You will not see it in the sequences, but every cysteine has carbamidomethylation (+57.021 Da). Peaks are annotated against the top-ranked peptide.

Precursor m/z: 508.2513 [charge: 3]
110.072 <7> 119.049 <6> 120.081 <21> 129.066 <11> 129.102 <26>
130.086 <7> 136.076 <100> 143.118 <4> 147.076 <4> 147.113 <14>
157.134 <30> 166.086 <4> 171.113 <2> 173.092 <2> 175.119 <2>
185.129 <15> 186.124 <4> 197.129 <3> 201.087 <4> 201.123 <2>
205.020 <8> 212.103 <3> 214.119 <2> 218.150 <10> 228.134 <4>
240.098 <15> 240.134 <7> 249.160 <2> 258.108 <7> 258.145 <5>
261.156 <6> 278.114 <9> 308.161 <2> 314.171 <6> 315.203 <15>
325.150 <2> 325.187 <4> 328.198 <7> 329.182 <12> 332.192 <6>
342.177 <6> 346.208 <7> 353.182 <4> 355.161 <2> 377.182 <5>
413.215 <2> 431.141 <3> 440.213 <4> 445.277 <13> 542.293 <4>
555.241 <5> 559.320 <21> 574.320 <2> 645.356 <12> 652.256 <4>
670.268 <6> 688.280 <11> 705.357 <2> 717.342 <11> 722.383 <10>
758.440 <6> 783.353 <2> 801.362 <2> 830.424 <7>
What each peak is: {"y1 +K": 147.113, "y2 +A": 218.150, "y3 +Q": 346.208, "y4 +V": 445.277, "y5 +N": 559.320, "y6 +Y": 722.383, "b2 +EK": 258.145, "b3 +A": 329.182, "b6 +EDD": 688.280, "b7 +L": 801.362, "y1-H2O": 129.102, "y1-NH3": 130.086, "y2-NH3": 201.123, "y3-H2O": 328.198, "y5-NH3": 542.293, "y6-NH3": 705.357, "y6-NH3^2+": 353.182, "b2-H2O": 240.134, "b4-H2O": 440.213, "b5-H2O": 555.241, "b6-H2O": 670.268, "b7-H2O": 783.353, "internal AE-CO": 173.092, "internal NV-CO": 186.124, "internal AE": 201.087, "internal NV": 214.119, "internal VQ": 228.134, "internal YN": 278.114, "internal NVQ": 342.177, "internal YNV": 377.182, "internal NVQA": 413.215, "internal AEDD": 431.141, "imm Y": 136.076}
Sequences that fit:
* EKAEDDLYNVQAK (prob. 99%)
Precursor mass error: +0.6 ppm
Matched intensity: 59%
Bond coverage: 9 of 12
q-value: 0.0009
Measured neutral mass: 1521.732 Da

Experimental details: Enzymatic digestion was performed using trypsin. Analysis was carried out on Q Exactive.